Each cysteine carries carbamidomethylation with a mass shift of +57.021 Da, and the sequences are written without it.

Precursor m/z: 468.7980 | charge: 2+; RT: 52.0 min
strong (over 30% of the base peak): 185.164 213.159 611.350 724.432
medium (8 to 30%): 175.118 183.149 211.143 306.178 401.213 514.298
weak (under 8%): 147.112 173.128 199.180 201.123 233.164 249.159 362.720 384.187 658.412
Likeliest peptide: LVLPLPER (fairly high, 95%)
Molecular formula: C44H77N11O11; Mass error: +1.1 ppm; Cleavages seen: 5 of 7
Peak annotations: 611.350 (y5), 213.159 (b2), 185.164 (a2), 724.432 (y6), 401.213 (y3), 306.178 (y5^2+), 175.118 (y1), 183.149 (int LP-28), 211.143 (int LP), 514.298 (y4), 384.187 (y3-17), 362.720 (y6^2+)

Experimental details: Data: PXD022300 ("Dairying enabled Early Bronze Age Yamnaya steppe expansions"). Experimental condition: organism: Homo sapiens; material: dental calculus (ancient). Digestion enzyme: trypsin. Spectrometer: Q Exactive HF.